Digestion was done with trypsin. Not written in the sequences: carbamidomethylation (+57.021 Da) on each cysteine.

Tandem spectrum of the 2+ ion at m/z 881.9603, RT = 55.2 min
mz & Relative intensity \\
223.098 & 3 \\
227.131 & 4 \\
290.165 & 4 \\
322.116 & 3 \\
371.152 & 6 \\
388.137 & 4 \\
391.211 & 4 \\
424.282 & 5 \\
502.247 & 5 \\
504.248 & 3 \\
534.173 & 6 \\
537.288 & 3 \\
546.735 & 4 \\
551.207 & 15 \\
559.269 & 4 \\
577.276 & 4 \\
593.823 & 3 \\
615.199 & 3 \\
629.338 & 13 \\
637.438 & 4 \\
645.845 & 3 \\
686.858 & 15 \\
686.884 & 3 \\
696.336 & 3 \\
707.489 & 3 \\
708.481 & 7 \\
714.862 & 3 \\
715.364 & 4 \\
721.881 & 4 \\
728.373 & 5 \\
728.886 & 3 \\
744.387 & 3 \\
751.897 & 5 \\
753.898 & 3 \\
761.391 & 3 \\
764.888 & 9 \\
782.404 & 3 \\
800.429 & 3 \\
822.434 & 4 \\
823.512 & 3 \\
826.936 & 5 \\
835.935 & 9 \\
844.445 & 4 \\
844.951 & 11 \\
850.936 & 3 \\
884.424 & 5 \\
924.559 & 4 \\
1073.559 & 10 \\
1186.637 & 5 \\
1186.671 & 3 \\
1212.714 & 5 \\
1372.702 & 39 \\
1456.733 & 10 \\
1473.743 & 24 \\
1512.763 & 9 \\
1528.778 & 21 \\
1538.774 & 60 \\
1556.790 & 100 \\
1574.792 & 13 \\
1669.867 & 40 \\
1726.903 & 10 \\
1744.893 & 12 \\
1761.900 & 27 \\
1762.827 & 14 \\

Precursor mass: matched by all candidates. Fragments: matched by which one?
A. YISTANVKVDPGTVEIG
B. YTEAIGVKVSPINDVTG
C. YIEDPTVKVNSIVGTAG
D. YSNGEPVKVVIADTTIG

Result: D, YSNGEPVKVVIADTTIG.

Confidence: high, 99%
Ions assigned: 290.165 y3; 391.211 y4; 534.173 b5-17; 537.288 b10(2+); 551.207 b5; 559.269 y6-18; 577.276 y6; 593.823 b11(2+); 629.338 b12(2+); 686.858 b13(2+); 728.373 b14-18(2+); 800.429 y16(2+); 835.935 b16-17(2+); 844.445 b16(2+); 1073.559 b10; 1186.637 b11; 1212.714 y12; 1372.702 b13; 1456.733 b14-17; 1473.743 b14; 1556.790 b15-18; 1574.792 b15; 1669.867 b16-18